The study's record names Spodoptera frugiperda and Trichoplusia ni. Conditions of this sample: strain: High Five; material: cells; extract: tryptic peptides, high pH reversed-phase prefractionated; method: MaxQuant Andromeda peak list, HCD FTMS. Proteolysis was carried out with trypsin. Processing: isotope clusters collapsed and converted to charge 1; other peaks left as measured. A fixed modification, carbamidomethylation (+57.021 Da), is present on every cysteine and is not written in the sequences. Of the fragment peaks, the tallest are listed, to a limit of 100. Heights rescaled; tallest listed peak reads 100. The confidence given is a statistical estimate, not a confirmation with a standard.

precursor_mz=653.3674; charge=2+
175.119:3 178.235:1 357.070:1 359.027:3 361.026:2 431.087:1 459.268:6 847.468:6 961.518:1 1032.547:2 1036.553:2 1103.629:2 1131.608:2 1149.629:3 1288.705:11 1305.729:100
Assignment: RLLYSVDNAVR
Estimated probability: 99%
Close rivals: none
Calculated mass: 1304.7201 Da | Precursor error: +0.1 ppm | Measured neutral mass: 1304.720 Da
Fragment matches:
175.12,y_1
459.27,y_4
1036.55,y_9
1149.63,y_10
847.47,b_7
961.52,b_8
1032.55,b_9
1131.61,b_10
1103.63,a_10
1305.73,p